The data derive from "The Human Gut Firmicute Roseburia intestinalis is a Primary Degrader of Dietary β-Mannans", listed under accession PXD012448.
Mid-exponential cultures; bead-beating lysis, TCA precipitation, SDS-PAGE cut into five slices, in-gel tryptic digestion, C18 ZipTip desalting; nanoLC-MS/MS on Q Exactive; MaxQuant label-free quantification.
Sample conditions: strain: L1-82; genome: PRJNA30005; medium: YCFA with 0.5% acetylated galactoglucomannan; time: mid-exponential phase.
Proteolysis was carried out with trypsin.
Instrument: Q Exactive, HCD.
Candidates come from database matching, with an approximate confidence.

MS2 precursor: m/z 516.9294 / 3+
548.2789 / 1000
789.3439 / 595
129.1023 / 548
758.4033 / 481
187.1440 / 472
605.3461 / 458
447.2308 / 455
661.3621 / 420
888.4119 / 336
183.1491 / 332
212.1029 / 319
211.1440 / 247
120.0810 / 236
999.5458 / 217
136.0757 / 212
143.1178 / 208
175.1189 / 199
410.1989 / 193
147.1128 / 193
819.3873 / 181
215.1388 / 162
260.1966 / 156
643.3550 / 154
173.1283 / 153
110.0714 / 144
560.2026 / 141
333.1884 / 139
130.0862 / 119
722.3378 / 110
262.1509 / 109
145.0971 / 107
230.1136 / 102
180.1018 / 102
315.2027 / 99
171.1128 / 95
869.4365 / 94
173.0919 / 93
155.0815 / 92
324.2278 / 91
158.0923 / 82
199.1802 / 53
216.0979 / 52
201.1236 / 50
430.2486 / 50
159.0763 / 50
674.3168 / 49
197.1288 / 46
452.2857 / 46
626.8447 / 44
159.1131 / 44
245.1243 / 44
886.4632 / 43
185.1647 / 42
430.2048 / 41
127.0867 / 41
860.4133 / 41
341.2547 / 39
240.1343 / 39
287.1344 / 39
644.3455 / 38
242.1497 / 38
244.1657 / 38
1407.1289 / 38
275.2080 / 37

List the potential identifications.
KMGLEDDVLTNASR, probability 99%

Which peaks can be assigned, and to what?
| m/z | ion |
|---|---|
| 548.28 | y5 |
| 789.34 | b7 |
| 447.23 | y4 |
| 661.36 | y6 |
| 888.41 | b8 |
| 175.12 | y1 |
| 643.36 | y6-H2O |
| 333.19 | y3 |
| 262.15 | y2 |
| 158.09 | y1-NH3 |
| 430.25 | b4 |
| 674.32 | b6 |
| 245.12 | y2-NH3 |
| 430.20 | y4-NH3 |
| 860.41 | a8 |
| 287.13 | int(TNA) |